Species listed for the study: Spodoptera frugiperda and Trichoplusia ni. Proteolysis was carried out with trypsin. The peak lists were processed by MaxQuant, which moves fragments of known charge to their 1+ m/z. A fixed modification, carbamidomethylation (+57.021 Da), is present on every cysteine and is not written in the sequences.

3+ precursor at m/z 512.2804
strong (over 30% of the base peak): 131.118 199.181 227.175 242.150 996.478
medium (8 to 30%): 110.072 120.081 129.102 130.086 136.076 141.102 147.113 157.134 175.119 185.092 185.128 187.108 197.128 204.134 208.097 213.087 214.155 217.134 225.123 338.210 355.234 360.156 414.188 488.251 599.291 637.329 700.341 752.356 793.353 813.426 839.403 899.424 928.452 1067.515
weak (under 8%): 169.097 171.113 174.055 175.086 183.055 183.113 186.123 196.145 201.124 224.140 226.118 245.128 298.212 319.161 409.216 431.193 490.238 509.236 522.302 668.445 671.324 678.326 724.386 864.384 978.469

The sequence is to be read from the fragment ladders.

The uncharged mass of the precursor at m/z 512.2804 (3+) is 1533.819 Da.

With water plus a proton (19.018) as the starting point, the y ladder from the C-terminus reads:
y1 147.113: +128.095 = K
y2 204.134: +57.021 = G
y3 319.161: +115.027 = D
y4 509.236: +190.075 = W(+3.99)
y5 637.329: +128.093 = K
y6 752.356: +115.027 = D
y7 899.424: +147.068 = F
y8 996.478: +97.054 = P
y9 1067.515: +71.037 = A
Spacing between the final y ion and MH+: 467.31 = a gap, not read here

With a proton (1.007) as the starting point, the b ladder from the N-terminus reads:
b2 242.150: +241.143 = perhaps L/I + Q (order unknown)
b3 355.234: +113.084 = L/I

Joining the ladders at b 355.234 and y 1067.515: 113.08 = L/I

Combined: [gap 241.143]LLAPFDKW[Trp->Kynurenin]DGK. These steps give only the mass of each gap. Leu and Ile weigh the same, so both are written L.

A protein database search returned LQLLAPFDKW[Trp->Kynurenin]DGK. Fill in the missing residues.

LQ accounts for the 241.143 gap (calc. 241.143).
Peptide mass: 1533.819 Da (calculated).

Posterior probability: 90%
What each peak is:
147.113  y1
204.134  y2
319.161  y3
509.236  y4
637.329  y5
752.356  y6
899.424  y7
996.478  y8
1067.515  y9
242.150  b2
355.234  b3
129.102  y1-H2O
130.086  y1-NH3
186.123  y2-H2O
187.108  y2-NH3
978.469  y8-H2O
224.140  b2-H2O
225.123  b2-NH3
338.210  b3-NH3
214.155  a2
141.102  int. AP-CO
157.134  int. LA-CO
169.097  int. AP
185.128  int. LA
199.181  int. LL-CO
217.134  int. PF-CO
227.175  int. LL
245.128  int. PF
298.212  int. LLA
360.156  int. PFD
431.193  int. APFD
488.251  int. PFDK
678.326  int. PFDKW[Trp->Kynurenin]
793.353  int. PFDKW[Trp->Kynurenin]D
120.081  imm F